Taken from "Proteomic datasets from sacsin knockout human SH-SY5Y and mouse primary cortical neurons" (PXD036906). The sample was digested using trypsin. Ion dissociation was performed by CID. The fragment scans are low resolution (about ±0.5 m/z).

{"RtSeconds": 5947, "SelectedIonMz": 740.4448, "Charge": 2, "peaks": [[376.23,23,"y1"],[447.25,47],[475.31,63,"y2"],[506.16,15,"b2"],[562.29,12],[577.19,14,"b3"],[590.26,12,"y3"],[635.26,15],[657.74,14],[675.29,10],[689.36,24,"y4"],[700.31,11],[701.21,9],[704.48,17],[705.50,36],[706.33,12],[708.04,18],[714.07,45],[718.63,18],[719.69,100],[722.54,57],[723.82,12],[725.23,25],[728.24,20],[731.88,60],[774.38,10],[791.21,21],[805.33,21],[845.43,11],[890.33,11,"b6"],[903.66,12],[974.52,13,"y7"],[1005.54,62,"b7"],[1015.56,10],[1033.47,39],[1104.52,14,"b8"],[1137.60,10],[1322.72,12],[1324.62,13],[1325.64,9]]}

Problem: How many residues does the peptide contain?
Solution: Peptide length = 9 residues.

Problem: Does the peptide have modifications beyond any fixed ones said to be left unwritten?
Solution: Reportable modification: yes; a TMT 6/10/11-plex tag on the N-terminus and a TMT 6/10/11-plex tag on K9.

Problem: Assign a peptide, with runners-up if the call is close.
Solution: (tmt)-EFATIVDVK(tmt)
ID confidence: very likely
Other possibilities: none close

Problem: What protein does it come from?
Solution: Thioredoxin domain-containing protein 11 (Txndc11, Q8K2W3), residues 603 to 611.